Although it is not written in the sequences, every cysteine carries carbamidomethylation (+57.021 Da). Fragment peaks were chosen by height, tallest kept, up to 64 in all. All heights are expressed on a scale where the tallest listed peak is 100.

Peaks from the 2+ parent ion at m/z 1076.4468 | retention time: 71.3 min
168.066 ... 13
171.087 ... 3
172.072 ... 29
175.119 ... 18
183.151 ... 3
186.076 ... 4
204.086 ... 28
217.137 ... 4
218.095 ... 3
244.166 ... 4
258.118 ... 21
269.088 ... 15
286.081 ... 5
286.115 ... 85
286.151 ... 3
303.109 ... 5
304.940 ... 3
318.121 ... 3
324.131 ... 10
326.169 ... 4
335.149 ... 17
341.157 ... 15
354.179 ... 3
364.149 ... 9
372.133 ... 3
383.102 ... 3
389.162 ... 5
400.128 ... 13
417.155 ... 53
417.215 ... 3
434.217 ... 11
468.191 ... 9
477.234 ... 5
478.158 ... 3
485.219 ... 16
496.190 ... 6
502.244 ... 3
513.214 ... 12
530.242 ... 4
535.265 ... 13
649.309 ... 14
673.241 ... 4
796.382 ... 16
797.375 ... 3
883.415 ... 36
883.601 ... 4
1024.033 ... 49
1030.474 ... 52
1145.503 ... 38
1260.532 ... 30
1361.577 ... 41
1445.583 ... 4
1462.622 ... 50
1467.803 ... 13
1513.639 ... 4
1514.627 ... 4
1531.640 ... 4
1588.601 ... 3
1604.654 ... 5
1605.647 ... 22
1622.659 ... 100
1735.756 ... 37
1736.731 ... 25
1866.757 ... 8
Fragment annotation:
175.119: y1
335.149: y2
434.217: y3
535.265: y4
649.309: y5
796.382: y6
883.415: y7
1030.474: y8
1145.503: y9
1260.532: y10
1361.577: y11
1462.622: y12
1622.659: y13
172.072: b2
286.115: b3
417.155: b4
530.242: b5
318.121: y2-NH3
1604.654: y13-H2O
269.088: b3-NH3
400.128: b4-NH3
513.214: b5-NH3
673.241: b6-NH3
258.118: a3
389.162: a4
502.244: a5
303.109: internal-GNM
478.158: internal-CTTD
Top hit: NGNMICTTDDFSFNTVCR
Confidence in the match: secure
Modifications: only the fixed ones
Formula: C87H134N26O32S3
Share of listed intensity explained: 67%
From protein: Sushi, von Willebrand factor type A, EGF and pentraxin domain-containing protein 1 (DPMN_082738, A0A9D3Y9T2)
Location: 447-464
Taxon: Dreissena polymorpha
Order not shown by the fragments: N1-G2

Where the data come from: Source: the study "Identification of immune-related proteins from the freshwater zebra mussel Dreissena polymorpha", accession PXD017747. Species sampled: Dreissena polymorpha. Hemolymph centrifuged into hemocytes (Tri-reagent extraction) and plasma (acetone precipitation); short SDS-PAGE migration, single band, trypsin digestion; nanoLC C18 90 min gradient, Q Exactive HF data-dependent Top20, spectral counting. Proteins were subjected to digestion with trypsin. The mass spectrometer used for acquisition was Q Exactive HF.